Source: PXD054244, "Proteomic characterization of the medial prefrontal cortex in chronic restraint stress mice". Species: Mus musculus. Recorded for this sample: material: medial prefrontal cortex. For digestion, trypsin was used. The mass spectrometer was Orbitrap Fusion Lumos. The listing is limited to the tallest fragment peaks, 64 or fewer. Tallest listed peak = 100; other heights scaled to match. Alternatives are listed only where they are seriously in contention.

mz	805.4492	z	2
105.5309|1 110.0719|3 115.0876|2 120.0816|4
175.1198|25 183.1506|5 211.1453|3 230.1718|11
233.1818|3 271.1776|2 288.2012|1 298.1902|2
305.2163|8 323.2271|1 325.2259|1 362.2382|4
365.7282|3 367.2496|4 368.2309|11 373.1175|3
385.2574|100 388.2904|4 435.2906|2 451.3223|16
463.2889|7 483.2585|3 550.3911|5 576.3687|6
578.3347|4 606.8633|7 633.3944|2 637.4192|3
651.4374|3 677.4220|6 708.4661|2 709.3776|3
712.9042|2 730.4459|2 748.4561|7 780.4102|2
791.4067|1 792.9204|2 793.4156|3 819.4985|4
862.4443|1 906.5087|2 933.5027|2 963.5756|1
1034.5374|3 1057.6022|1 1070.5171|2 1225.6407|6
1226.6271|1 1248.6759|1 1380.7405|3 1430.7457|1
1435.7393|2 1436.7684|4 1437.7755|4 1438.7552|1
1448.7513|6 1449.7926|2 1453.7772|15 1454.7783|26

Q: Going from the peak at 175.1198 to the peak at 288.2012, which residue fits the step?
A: The spacing of 113.0814 matches leucine or isoleucine (L/I), whose residue mass is 113.0841.

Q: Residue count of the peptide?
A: It contains 13 residues.

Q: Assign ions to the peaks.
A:
* 120.0816 = imm(F)
* 175.1198 = y1
* 183.1506 = int(PL-CO)
* 211.1453 = int(PL)
* 271.1776 = y2-NH3
* 288.2012 = y2
* 305.2163 = whole tag
* 362.2382 = b1
* 367.2496 = y3-H2O
* 368.2309 = y3-NH3
* 385.2574 = y3
* 435.2906 = a2
* 463.2889 = b2
* 483.2585 = y4-NH3
* 576.3687 = b3
* 677.4220 = b4
* 730.4459 = b5-H2O
* 748.4561 = b5
* 791.4067 = y7
* 819.4985 = b6
* 862.4443 = y8
* 906.5087 = b7
* 1034.5374 = y10
* 1225.6407 = b10
* 1248.6759 = y12

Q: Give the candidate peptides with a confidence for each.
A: [TMTpro]-GTITAASGFDPLR
Certainty: confident, 99%